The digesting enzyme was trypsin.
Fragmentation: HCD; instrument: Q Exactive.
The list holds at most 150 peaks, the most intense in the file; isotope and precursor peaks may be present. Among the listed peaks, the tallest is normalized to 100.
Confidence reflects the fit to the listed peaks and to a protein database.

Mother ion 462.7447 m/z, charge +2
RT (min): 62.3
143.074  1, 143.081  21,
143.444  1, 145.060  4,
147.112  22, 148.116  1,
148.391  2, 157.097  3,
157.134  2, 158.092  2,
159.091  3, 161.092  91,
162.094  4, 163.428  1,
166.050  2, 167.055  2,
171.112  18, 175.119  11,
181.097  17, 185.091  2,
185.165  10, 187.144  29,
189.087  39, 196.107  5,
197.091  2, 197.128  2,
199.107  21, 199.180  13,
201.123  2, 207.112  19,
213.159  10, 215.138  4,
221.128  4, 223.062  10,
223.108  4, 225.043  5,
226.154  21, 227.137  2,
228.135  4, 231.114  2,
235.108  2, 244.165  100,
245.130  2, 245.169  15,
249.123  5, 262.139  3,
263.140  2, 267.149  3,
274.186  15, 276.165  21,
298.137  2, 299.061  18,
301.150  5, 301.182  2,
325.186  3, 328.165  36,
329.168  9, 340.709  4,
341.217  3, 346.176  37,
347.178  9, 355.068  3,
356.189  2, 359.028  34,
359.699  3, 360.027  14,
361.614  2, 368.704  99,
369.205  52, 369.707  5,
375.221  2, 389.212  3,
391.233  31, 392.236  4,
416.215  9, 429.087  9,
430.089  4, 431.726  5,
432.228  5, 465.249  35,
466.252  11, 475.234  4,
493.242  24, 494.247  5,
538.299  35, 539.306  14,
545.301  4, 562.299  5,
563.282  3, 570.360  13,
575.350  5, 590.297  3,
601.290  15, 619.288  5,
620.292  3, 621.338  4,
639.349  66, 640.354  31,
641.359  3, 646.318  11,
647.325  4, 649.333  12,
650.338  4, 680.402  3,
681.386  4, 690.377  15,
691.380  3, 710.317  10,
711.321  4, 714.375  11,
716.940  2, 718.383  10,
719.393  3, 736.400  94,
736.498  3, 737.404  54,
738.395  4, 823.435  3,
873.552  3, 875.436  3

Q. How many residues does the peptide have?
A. Number of residues: 8.

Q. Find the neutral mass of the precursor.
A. (m/z − 1.00728) × 2 = 923.475 Da.

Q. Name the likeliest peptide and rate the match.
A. TSPTFFPK
Estimated confidence: firm, 99%

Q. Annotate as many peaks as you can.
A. 147.112: y1, 148.116: y1+i, 157.097: int(SP-28), 161.092: a2, 162.094: a2+i, 171.112: int(PT-28), 181.097: int(PT-18), 185.091: int(SP), 189.087: b2, 199.107: int(PT), 221.128: int(TF-28), 226.154: y2-18, 227.137: y2-17, 231.114: int(TF-18), 244.165: y2, 245.130: int(FP), 245.169: y2+i, 249.123: int(TF), 328.165: int(PTF-18), 329.168: int(PTF-18)+i, 346.176: int(PTF), 347.178: int(PTF)+i, 359.699: y6-18^2, 368.704: y6^2, 369.205: y6^2+i, 369.707: y6^2+2i, 391.233: y3, 392.236: y3+i, 493.242: int(PTFF), 494.247: int(PTFF)+i, 538.299: y4, 539.306: y4+i, 590.297: int(PTFFP), 621.338: y5-18, 639.349: y5, 640.354: y5+i, 641.359: y5+2i, 736.400: y6, 737.404: y6+i, 823.435: y7